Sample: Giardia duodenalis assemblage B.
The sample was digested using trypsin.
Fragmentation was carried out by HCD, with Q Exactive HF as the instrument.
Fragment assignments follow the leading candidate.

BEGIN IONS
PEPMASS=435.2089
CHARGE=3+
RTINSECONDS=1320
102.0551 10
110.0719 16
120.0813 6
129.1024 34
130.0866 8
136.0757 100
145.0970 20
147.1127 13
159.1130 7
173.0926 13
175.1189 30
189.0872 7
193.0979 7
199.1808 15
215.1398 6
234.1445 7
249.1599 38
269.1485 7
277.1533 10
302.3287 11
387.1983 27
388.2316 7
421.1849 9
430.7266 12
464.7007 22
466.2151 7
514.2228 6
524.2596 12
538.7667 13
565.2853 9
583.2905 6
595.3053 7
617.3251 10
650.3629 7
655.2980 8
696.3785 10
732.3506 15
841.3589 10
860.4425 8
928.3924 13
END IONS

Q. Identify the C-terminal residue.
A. The residue is arginine (R).

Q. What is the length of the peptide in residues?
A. Number of residues: 11.

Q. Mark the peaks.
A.
ion	m/z
y1	175.1189
y3	387.1983
y4	524.2596
y5	655.2980
y7	841.3589
y7++	421.1849
y8	928.3924
y8++	464.7007
b2	277.1533
a2	249.1599
Imm-E	102.0551
Imm-H	110.0719
Imm-Y	136.0757

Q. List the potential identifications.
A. YLVSGEMHPDR (prob. 99%)